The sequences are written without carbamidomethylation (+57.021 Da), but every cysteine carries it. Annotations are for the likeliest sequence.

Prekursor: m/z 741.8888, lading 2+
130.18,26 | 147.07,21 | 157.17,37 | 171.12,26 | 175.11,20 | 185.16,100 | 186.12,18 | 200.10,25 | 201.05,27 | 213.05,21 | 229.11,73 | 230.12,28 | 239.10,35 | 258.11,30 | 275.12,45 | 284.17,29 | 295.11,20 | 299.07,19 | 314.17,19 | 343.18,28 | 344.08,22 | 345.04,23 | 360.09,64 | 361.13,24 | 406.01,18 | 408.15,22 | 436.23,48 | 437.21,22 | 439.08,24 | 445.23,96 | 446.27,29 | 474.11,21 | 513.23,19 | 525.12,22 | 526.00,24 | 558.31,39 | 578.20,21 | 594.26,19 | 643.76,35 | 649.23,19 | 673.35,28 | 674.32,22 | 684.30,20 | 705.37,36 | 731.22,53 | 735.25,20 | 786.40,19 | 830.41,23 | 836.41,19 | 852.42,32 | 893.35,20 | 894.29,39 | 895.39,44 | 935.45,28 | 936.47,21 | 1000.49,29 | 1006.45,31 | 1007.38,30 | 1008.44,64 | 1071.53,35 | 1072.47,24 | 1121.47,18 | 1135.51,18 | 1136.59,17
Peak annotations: [(185.16, "b2"), (445.23, "y4"), (275.12, "y2"), (558.31, "y5"), (157.17, "a2"), (705.37, "y6"), (852.42, "y7"), (258.11, "y2-NH3"), (446.27, "y4 isotope"), (284.17, "b3"), (147.07, "y1")]
Best match: IAVAEM[Oxidation]M[Oxidation]FIGIQK (confidence 0.99)
Mass error: +0.6 ppm; Intensity explained: 25%; Cleavages seen: 8 of 12; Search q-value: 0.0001; From protein: Transcription antitermination protein NusB (nusB, Q118A6); Location: 158-170; Order taken from the database: I1-A2, A4-M6, G10-I11

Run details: Organism: Trichodesmium erythraeum IMS101. Conditions of this sample: strain: IMS101. Digestion was done with trypsin. What were the spectra measured on? Orbitrap Fusion. Fragment m/z values are accurate only to about 0.5.